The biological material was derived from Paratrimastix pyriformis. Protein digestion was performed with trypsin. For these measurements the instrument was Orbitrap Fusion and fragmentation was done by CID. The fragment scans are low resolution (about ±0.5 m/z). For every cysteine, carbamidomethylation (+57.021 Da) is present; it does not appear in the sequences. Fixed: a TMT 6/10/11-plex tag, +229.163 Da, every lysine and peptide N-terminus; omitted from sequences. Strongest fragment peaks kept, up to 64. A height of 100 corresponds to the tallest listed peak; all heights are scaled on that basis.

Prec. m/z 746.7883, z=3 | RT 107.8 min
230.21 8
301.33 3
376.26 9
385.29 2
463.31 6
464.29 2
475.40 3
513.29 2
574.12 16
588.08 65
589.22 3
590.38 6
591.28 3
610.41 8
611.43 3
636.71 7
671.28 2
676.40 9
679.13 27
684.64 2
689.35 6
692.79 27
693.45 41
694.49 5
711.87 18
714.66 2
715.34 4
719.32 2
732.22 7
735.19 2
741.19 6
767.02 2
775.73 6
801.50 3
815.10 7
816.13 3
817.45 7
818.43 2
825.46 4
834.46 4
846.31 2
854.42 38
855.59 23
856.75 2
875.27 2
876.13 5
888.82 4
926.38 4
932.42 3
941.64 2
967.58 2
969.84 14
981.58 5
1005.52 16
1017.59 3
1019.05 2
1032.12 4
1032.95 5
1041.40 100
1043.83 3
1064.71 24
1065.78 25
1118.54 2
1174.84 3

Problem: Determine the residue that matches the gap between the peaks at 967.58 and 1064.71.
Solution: Difference 97.13, in line with proline (P) (residue mass 97.05).

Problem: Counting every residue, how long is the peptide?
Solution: Number of residues: 14.

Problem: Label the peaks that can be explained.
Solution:
376.26 y1
463.31 y2
610.41 y3
854.42 y5
967.58 y6
1064.71 y7
711.87 y8 2+
969.84 y13 2+
301.33 b1
590.38 b4
689.35 b5
817.45 b6
1174.84 b7
588.08 b7 2+
692.79 b9 2+
815.10 b11 2+
464.29 y2 iso1
591.28 b4 iso1
611.43 y3 iso1
818.43 b6 iso1
855.59 y5 iso1

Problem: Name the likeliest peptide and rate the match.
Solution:
1. ASTTVQKPLPFFSK | 0.99

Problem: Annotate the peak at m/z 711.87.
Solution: That's y8 2+ at m/z 711.87, in other words the last 8 residues (KPLPFFSK), charge 2+.

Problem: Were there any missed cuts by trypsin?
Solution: Zero missed sites.

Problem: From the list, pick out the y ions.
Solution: y1, y2, y3, y5, y6, y7, y8 and y13.

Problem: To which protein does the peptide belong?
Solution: Hydrogenase maturase HydF (M4QSK6), residues 25 to 38 (shared; other genes: 1).